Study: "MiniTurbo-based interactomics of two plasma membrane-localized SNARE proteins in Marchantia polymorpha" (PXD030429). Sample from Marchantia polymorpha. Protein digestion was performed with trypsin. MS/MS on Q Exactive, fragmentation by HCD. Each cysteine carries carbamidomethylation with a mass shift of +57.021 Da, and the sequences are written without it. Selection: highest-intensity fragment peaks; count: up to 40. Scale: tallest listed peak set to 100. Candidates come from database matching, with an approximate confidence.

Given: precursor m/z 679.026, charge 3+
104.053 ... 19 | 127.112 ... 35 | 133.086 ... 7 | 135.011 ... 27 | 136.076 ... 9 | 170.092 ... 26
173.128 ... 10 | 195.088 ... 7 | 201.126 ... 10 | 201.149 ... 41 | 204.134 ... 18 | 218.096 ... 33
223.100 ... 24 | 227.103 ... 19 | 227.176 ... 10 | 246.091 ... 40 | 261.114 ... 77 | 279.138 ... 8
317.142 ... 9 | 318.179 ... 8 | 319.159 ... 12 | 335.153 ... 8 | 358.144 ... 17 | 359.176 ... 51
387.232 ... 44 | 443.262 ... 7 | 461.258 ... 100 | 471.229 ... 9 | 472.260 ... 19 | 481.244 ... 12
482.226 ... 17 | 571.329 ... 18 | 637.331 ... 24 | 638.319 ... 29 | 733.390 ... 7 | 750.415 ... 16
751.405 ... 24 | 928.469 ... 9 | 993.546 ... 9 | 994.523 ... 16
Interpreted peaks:
- 104.05: M immonium
- 136.08: Y immonium
- 204.13: y2
- 218.10: a2
- 246.09: b2
- 319.16: y3
- 358.14: int PEM
- 359.18: b3
- 471.23: int PEMI
- 472.26: b4
- 482.23: y4
- 571.33: b5
- 638.32: y6
- 751.41: y7
- 928.47: b8
- 994.52: y10
Sequence: NMIIVPEMIGSVIGVYN[+0.9840]GK (leaning, 80%) / other (doubtful, 20%)